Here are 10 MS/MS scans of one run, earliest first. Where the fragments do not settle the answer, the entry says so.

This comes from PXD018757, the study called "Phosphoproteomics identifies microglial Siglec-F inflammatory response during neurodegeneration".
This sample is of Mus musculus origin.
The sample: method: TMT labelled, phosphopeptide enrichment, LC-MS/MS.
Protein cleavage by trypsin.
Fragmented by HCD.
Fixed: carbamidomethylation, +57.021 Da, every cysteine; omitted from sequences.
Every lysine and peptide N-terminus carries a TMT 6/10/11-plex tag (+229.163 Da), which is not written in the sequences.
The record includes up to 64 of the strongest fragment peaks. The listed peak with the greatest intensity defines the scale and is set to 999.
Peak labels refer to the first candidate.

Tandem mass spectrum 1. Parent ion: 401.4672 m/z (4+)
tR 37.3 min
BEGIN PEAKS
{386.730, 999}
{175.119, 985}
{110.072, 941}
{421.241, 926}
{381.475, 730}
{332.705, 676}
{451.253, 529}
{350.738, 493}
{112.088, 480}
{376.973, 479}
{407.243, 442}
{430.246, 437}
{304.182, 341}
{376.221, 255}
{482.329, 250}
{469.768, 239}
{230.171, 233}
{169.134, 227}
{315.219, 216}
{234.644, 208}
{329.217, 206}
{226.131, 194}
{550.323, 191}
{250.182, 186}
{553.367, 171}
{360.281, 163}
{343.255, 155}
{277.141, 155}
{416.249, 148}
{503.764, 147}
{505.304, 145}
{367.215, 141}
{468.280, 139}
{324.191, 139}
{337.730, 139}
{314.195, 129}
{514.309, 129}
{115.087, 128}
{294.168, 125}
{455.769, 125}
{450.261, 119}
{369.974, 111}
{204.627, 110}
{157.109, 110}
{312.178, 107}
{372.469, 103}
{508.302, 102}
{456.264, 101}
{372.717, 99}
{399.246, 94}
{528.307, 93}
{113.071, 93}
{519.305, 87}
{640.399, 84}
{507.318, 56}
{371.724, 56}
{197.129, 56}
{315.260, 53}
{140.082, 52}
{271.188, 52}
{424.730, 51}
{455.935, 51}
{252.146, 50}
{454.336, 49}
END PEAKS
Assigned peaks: 110.07 immonium H, 112.09 immonium R-NH3, 157.11 y1-H2O+, 169.13 internal PV-CO, 175.12 y1+, 197.13 internal PV, 226.13 y3-NH3++, 230.17 cleaved tag, 234.64 y3++, 250.18 b2++, 294.17 internal HR, 314.20 y2-NH3+, 315.26 a1+, 324.19 y5-NH3++, 329.22 b4++, 332.71 y5++, 343.26 b1+, 367.22 y6-H3PO4++, 376.97 prec-H3PO4++++, 386.73 b5++, 421.24 b6-H3PO4++, 424.73 y7-H3PO4++, 451.25 y3-NH3+, 468.28 y3+, 469.77 b7-H3PO4++, 482.33 b2-NH3+, 503.76 y9-H3PO4++, 519.31 b8-H3PO4++, 550.32 y4-NH3+, 553.37 b3-NH3+, 640.40 b4-NH3+
Leading candidate: LRASDS[Phospho]PVHRR
Match confidence: 99%

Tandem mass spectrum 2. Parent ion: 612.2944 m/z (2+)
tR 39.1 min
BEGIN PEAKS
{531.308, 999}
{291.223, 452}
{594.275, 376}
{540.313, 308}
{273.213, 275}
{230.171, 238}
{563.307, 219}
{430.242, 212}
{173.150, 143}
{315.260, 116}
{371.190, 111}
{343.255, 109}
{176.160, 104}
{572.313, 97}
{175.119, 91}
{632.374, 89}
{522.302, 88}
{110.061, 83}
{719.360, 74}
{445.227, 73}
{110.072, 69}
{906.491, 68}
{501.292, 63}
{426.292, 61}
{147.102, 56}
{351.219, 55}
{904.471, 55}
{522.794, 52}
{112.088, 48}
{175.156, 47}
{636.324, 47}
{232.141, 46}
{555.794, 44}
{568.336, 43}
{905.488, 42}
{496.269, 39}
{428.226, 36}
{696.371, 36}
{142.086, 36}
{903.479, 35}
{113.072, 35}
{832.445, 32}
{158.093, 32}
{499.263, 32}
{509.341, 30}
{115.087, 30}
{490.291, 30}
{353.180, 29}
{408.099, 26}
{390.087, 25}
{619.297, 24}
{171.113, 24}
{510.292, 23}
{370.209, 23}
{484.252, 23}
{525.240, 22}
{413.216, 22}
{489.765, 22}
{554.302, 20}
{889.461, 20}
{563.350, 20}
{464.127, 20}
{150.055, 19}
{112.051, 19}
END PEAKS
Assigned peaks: 110.07 immonium H, 112.09 immonium R-NH3, 158.09 y1-NH3+, 175.12 y1+, 230.17 cleaved tag, 232.14 y2+, 315.26 a1+, 343.26 b1+, 413.22 y4-NH3+, 426.29 b2-CH4SO+, 430.24 y4+, 490.29 b2+, 499.26 y5-H3PO4+, 525.24 b7++, 563.31 prec-H3PO4++, 563.35 b3-CH4SO+, 636.32 y6-H3PO4+, 696.37 b4-H3PO4+
Leading candidate: LM[Oxidation]HS[Phospho]PTGR
Match confidence: 99%

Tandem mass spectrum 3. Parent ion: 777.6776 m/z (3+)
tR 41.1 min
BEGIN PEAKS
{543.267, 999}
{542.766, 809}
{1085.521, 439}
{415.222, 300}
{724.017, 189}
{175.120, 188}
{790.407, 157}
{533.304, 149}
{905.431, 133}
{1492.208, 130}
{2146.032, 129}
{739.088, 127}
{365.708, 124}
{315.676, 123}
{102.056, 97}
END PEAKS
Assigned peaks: 102.06 immonium E, 175.12 y1+, 315.68 b3++, 415.22 b5++, 533.30 y5+, 542.77 b8-H3PO4++, 543.27 b8-H3PO4++ 13C, 790.41 y7+, 905.43 y8+, 1085.52 y10-CH4SO+
Leading candidate: RDEQAAS[Phospho]DPM[Oxidation]DQETAVSR
Match confidence: 90%

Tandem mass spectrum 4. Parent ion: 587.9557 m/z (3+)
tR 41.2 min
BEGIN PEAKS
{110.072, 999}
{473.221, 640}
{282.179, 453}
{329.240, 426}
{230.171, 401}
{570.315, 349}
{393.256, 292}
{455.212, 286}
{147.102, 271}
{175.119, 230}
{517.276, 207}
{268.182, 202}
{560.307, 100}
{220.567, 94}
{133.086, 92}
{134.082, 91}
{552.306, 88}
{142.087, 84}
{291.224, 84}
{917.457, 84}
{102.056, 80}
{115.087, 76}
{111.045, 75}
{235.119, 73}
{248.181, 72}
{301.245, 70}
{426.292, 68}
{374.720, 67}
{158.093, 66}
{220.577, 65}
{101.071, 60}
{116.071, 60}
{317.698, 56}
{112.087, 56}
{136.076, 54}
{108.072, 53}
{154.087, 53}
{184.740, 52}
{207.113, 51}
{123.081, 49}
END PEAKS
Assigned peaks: 110.07 immonium H, 112.09 immonium R-NH3, 158.09 y1-NH3+, 175.12 y1+, 230.17 cleaved tag, 282.18 b3++, 301.25 a1+, 317.70 b4++, 329.24 b1+, 374.72 b5++, 426.29 b2+, 517.28 y5+
Leading candidate: VPHANSGSVS[Phospho]PSASR
Match confidence: 70%
Close rivals: VPHANSGS[Phospho]VSPSASR (15%); VPHANS[Phospho]GSVSPSASR (10%)
Positional isomers that this scan does not fully resolve.

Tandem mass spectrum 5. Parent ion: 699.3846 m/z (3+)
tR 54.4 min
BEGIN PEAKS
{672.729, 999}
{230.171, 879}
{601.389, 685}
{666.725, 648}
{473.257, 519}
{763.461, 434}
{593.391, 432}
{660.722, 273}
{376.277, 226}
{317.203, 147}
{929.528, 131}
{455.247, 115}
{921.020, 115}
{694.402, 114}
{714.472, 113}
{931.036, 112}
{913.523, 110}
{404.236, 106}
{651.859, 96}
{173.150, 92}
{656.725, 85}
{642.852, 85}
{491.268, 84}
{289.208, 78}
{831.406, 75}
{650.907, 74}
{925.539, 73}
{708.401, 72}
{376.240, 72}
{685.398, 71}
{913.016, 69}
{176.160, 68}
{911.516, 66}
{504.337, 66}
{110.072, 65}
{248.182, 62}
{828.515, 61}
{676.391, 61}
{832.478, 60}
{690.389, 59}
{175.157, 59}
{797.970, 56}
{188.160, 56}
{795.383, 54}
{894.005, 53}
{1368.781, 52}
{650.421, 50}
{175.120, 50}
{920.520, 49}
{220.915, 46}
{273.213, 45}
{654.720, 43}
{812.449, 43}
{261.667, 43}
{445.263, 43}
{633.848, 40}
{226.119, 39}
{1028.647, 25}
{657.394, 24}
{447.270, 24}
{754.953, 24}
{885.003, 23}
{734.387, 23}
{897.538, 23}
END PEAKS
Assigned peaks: 226.12 internal PQ, 230.17 cleaved tag, 289.21 a1+, 317.20 b1+, 376.24 a2+, 376.28 y1+, 404.24 b2+, 473.26 b3-H3PO4+, 504.34 y2+, 593.39 y6++, 601.39 y3+, 642.85 b8-H3PO4++, 650.91 y7++, 666.73 prec-H3PO4+++, 714.47 y4+, 754.95 y9-NH3++, 763.46 y9++, 797.97 y10-H3PO4++, 812.45 internal PQDKN, 828.52 y5+, 925.54 internal PQDKNL
Leading candidate: SSS[Phospho]PQDKNLPQK
Match confidence: 99%

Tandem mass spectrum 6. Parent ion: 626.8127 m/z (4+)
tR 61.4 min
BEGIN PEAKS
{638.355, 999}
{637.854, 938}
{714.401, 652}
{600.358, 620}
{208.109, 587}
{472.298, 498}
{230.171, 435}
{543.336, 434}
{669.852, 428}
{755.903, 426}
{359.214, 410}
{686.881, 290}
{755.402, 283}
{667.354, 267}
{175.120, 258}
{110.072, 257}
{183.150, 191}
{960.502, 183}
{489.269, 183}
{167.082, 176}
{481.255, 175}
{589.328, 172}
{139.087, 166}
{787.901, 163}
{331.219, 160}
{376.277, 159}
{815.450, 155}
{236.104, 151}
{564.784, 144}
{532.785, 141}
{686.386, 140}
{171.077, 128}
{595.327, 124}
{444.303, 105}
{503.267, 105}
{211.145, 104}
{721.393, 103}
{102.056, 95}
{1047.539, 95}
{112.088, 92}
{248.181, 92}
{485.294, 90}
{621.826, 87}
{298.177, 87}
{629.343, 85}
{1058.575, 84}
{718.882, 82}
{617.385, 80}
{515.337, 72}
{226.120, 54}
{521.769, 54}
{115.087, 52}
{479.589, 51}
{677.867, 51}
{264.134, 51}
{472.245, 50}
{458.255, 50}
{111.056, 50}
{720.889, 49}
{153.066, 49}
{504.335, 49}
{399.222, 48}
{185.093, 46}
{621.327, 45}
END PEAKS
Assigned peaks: 102.06 immonium E, 112.09 immonium R-NH3, 175.12 y1+, 230.17 cleaved tag, 298.18 internal PLS, 331.22 a1+, 359.21 b1+, 444.30 a2+, 472.30 b2+, 515.34 a3+, 532.79 y10-CH4SO++, 543.34 b3+, 564.78 y10++, 589.33 y11-CH4SO++, 600.36 b4+, 621.33 y11++, 637.85 y12-CH4SO++, 638.36 y12-CH4SO++ 13C, 667.35 y6-CH4SO+, 669.85 y12++, 714.40 b5+, 815.45 b6+
Leading candidate: ELAGNTSS[Phospho]PPLSPGRPSPM[Oxidation]QR
Match confidence: 75%
Close rivals: ELAGNTS[Phospho]SPPLSPGRPSPM[Oxidation]QR (20%)
Positional isomers that this scan does not fully resolve.

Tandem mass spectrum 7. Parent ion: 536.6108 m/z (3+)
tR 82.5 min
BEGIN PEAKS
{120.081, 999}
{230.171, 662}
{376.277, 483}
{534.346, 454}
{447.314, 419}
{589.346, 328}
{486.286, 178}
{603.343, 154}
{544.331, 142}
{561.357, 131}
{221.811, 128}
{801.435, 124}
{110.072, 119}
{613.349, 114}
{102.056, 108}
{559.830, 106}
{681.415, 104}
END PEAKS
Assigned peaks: 102.06 immonium E, 120.08 immonium F, 230.17 cleaved tag, 376.28 y1+, 447.31 y2+, 534.35 y3+, 544.33 b3+, 613.35 b4-H3PO4+, 681.42 y4+
Leading candidate: ISNS[Phospho]SEFSAK
Match confidence: 60%
Close rivals: ISNSS[Phospho]EFSAK (35%)
Positional isomers that this scan does not fully resolve.

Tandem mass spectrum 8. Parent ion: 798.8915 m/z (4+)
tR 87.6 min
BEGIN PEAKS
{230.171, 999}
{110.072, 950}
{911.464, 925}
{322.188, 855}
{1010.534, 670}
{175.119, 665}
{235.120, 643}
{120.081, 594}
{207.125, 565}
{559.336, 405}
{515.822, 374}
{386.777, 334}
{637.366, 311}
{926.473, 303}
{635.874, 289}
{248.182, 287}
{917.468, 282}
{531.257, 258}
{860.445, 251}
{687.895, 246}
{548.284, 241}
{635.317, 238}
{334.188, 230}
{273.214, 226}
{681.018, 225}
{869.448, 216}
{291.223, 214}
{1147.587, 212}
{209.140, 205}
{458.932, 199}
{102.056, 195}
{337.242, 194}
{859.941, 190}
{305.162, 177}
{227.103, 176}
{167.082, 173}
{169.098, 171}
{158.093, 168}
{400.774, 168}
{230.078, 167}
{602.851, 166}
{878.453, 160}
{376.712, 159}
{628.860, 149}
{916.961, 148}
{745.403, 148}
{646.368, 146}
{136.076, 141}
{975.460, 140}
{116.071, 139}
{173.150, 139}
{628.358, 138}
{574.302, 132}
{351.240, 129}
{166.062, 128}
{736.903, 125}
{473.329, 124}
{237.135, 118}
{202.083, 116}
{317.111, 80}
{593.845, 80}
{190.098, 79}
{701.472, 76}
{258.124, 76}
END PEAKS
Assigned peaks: 102.06 immonium E, 110.07 immonium H, 120.08 immonium F, 136.08 immonium Y, 158.09 y1-NH3+, 175.12 y1+, 202.08 internal DN-CO, 207.13 internal PH-CO, 209.14 internal HV-CO, 227.10 internal PE, 230.08 internal DN, 230.17 cleaved tag, 235.12 internal PH, 237.14 internal HV, 305.16 y2-NH3+, 322.19 y2+, 334.19 internal PHV, 351.24 b2++, 400.77 b3++, 515.82 b5++, 531.26 y4-NH3+, 548.28 y4+, 559.34 b6++, 574.30 y9++, 593.85 b7-H2O++, 602.85 b7++, 635.32 y5+, 637.37 b8-H2O++, 646.37 b8++, 701.47 b2+, 911.46 y7+, 1010.53 y8+, 1147.59 y9+
Leading candidate: KNVTESSSFS[Phospho]GGDNPHVLYSPEFR
Match confidence: 55%
Close rivals: KNVTESS[Phospho]SFSGGDNPHVLYSPEFR (20%); KNVTESSS[Phospho]FSGGDNPHVLYSPEFR (15%)
Positional isomers that this scan does not fully resolve.

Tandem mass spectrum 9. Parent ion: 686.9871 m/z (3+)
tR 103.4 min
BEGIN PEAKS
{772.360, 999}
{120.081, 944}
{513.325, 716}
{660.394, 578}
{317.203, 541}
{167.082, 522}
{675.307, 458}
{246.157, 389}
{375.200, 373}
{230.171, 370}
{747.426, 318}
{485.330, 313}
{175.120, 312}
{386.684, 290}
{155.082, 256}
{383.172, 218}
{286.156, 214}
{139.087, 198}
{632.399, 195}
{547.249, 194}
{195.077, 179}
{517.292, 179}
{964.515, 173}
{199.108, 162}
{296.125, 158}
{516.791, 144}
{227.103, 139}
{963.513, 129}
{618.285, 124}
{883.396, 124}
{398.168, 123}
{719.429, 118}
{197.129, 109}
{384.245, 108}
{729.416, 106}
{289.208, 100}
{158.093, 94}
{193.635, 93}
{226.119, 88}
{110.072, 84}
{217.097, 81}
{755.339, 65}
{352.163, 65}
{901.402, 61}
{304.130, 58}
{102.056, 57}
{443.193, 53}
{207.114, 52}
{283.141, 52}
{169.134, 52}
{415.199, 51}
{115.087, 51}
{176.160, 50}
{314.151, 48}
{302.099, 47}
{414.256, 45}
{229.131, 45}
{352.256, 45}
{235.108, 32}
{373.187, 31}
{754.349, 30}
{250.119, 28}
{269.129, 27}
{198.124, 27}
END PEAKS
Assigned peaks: 102.06 immonium E, 120.08 immonium F, 155.08 internal PG, 158.09 y1-NH3+, 169.13 internal PV-CO, 175.12 y1+, 197.13 internal PV, 199.11 internal PE-CO, 207.11 internal FS-CO, 217.10 internal FS-H2O, 226.12 internal PGA, 227.10 internal PE, 229.13 y2-NH3+, 230.17 cleaved tag, 235.11 internal FS, 246.16 y2+, 283.14 internal PGAG, 289.21 a1+, 302.10 internal GDE, 317.20 b1+, 375.20 y3+, 386.68 y8++, 398.17 internal PGAGD, 414.26 b2+, 485.33 a3+, 513.33 b3+, 547.25 y5+, 618.29 y6+, 632.40 a4+, 660.39 b4+, 675.31 y7+, 719.43 a5+, 729.42 b5-H2O+, 747.43 b5+, 754.35 y8-H2O+, 755.34 y8-NH3+, 772.36 y8+, 883.40 y9-H2O+, 901.40 y9+, 963.51 b7-H3PO4+
Leading candidate: SPVFSFS[Phospho]PEPGAGDEAR
Match confidence: 98%

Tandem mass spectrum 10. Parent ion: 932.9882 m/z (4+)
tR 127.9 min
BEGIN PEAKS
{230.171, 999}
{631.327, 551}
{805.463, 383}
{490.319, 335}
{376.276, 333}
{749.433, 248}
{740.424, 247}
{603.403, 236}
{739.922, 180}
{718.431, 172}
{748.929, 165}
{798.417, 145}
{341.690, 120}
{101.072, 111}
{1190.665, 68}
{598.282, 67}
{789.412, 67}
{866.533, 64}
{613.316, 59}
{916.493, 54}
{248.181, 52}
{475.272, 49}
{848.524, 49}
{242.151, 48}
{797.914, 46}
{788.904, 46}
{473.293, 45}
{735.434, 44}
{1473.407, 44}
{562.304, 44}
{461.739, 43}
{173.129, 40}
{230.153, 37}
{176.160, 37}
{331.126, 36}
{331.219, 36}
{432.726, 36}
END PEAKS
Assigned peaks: 101.07 immonium Q, 230.17 cleaved tag, 242.15 internal QL, 331.13 internal QSD, 331.22 b1+, 376.28 y1+, 473.29 y2-NH3+, 475.27 b3+, 490.32 y2+, 562.30 b4+, 598.28 internal PGSQLD, 603.40 y3+, 631.33 b5-H3PO4+, 718.43 y4+, 748.93 b12-H3PO4++, 749.43 b12-H3PO4++ 13C, 788.90 b12-H2O++, 789.41 b12-H2O++ 13C, 797.91 b12++, 805.46 y5+, 916.49 y6-NH3+, 1190.67 y9+
Leading candidate: TGSSS[Phospho]PPGGLSKPGSQLDSM[Oxidation]LGSLQSDLNK
Match confidence: 85%